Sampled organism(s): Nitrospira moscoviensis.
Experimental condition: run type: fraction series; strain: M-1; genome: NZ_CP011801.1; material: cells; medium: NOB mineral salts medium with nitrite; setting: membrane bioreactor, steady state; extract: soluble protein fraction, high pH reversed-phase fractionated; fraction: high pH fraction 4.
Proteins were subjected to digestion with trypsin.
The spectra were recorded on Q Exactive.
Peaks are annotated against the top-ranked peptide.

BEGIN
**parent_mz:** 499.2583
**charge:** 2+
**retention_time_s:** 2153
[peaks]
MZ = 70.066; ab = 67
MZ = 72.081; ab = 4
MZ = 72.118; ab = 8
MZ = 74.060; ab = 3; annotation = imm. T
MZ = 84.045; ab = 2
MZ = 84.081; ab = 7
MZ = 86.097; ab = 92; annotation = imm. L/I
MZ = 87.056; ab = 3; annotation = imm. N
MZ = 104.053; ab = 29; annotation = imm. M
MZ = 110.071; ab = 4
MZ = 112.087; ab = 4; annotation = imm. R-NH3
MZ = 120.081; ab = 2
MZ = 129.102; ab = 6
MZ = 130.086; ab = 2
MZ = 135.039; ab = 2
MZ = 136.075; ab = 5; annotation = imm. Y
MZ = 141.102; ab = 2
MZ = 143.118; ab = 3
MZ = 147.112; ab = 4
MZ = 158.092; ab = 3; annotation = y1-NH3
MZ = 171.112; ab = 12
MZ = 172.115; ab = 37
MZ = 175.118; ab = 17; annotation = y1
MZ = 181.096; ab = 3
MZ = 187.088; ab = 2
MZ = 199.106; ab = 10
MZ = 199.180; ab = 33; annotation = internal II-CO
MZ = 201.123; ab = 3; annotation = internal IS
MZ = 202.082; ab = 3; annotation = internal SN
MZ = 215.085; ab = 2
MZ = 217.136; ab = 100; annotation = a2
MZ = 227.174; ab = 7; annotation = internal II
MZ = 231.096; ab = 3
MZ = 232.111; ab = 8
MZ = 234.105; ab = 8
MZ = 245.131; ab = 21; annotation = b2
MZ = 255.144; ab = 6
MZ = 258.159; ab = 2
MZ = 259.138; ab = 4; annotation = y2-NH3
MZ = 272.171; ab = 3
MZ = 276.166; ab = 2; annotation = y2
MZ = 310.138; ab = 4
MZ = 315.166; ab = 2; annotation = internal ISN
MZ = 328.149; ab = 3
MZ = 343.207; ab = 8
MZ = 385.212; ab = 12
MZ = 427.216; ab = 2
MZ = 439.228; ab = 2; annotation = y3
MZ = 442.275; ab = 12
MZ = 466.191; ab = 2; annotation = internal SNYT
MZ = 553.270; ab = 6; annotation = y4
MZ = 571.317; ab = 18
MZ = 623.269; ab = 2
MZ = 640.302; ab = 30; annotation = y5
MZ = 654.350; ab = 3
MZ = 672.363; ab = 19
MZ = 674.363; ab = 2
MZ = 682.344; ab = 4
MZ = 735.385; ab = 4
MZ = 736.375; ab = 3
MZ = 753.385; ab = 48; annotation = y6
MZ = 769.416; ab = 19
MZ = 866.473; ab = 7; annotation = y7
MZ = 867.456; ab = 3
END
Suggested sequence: MIISNYTR
Estimated confidence: confident
Mods: none
Chemical formula: C43H72N12O13S
Theoretical neutral mass: 996.5063 Da
Intensity explained: 57%
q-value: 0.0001
Taxon: Nitrospira moscoviensis
Observed mass: 996.502 Da
Stretches of unproven order: none